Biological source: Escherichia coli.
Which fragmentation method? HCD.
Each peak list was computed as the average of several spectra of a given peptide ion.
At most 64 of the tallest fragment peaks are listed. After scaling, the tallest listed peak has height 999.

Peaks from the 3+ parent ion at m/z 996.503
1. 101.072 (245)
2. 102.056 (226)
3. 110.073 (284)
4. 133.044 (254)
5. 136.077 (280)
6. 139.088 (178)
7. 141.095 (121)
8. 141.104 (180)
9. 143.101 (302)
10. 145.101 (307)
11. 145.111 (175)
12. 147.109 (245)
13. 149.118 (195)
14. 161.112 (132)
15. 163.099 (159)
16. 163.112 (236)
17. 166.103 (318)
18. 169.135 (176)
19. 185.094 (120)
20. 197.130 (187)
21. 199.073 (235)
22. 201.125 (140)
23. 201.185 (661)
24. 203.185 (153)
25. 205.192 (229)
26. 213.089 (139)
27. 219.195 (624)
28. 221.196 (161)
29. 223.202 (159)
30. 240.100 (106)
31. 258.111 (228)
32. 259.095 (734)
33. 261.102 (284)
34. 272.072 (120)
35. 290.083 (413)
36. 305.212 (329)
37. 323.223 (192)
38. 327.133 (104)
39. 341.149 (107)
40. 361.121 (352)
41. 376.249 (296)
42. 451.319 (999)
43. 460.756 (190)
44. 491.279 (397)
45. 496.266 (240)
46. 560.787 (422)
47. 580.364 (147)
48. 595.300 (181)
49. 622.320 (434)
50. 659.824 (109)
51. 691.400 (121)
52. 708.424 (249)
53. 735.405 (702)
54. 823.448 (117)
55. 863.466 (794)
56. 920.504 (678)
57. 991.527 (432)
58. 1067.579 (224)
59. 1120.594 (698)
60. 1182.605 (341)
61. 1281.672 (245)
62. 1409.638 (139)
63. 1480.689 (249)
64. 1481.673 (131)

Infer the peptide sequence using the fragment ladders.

For precursor m/z 996.503 and charge 3+: neutral mass 2986.487 Da.

y series, read from the C-terminus, beginning at water plus a proton (19.018):
y1 451.319: +432.301 = K(+304.21)
y2 580.364: +129.045 = E
y3 708.424: +128.060 = Q
y4 823.448: +115.024 = D
y5 920.504: +97.056 = P
y6 1067.579: +147.075 = F
y7 1182.605: +115.026 = D
y8 1281.672: +99.067 = V
From: last y ion; to: whole peptide (MH+); difference: 1705.82 = residues left unassigned

Starting from a proton (1.007), the b series reads from the N-terminus:
b1 376.249: +375.242 = A with the terminal +304.21
b2 491.279: +115.030 = D
b3 622.320: +131.041 = M
b4 735.405: +113.085 = L/I
b5 863.466: +128.061 = Q
b6 991.527: +128.061 = Q
b? 1409.638: +418.111 = residues left unassigned
b? 1480.689: +71.051 = A

The complement of y 1281.672 lies 226.14 from b 1480.689: residues left unassigned

What the steps support is [iTRAQ8plex]-ADMLQQ<418.111>A<226.14>VDFPDQEK[iTRAQ8plex]; they leave the rest open. L = Leu or Ile.

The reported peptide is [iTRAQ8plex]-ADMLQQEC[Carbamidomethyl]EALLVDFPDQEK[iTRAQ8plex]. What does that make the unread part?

Gap 418.111 -> EC[Carbamidomethyl]E (418.116)
Gap 226.14 -> LL (226.168)
Total: 2986.488 Da calculated, 2986.487 Da from the precursor.

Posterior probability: 99%
Ion assignments:
451.319  y1
863.466  b5
735.405  b4
920.504  y5
622.320  b3
991.527  b6
290.083  int. EC[Carbamidomethyl]
491.279  b2
361.121  int. C[Carbamidomethyl]EA
1182.605  y7
305.212  cleaved tag
376.249  b1
133.044  imm(C(cam))
1480.689  b10
708.424  y3
101.072  imm(Q)
1281.672  y8
258.111  int. QE
102.056  imm(E)
1067.579  y6
460.756  y5++
580.364  y2
213.089  int. PD
1409.638  b9
1481.673  b10 M+1
691.400  y3-NH3
185.094  int. PD-CO
272.072  int. EC[Carbamidomethyl]-H2O
823.448  y4
341.149  int. PDQ
240.100  int. QE-H2O